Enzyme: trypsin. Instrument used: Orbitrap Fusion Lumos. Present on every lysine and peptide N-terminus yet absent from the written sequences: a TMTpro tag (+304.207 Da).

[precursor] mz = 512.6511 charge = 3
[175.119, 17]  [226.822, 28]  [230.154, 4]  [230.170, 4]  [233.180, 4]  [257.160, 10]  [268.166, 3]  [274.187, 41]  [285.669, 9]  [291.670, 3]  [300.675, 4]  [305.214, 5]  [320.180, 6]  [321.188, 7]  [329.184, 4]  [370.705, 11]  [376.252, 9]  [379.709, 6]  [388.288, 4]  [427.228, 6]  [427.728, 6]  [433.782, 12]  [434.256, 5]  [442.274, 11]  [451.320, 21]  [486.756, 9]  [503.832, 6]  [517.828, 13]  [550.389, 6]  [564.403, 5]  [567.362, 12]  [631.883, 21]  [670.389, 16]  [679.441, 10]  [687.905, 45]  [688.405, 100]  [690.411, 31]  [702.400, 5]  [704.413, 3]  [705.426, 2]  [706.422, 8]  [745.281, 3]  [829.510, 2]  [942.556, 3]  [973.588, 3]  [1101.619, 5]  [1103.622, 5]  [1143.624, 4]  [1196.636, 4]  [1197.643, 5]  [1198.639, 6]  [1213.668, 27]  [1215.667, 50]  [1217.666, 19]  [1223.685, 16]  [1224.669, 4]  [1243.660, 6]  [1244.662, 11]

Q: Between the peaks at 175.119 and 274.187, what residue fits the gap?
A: The step is 99.068; valine (V) has residue mass 99.068 and matches it.

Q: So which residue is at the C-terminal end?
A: R (arginine).

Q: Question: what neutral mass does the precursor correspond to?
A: Result 1534.931 Da; calc: (m/z − 1.00728) × 3.

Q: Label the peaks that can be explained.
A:
  175.119 y1 +R
  274.187 y2 +V
  670.389 y6
  434.256 b1 +E
  433.782 b2++ +K
  517.828 b4++ +PA
  567.362 b5++ +V
  631.883 b6++ +E
  257.160 y2-NH3
  268.166 int. PAV
  305.214 cleaved tag

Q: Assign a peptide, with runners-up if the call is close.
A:
1. EKPAVEVR, 0.99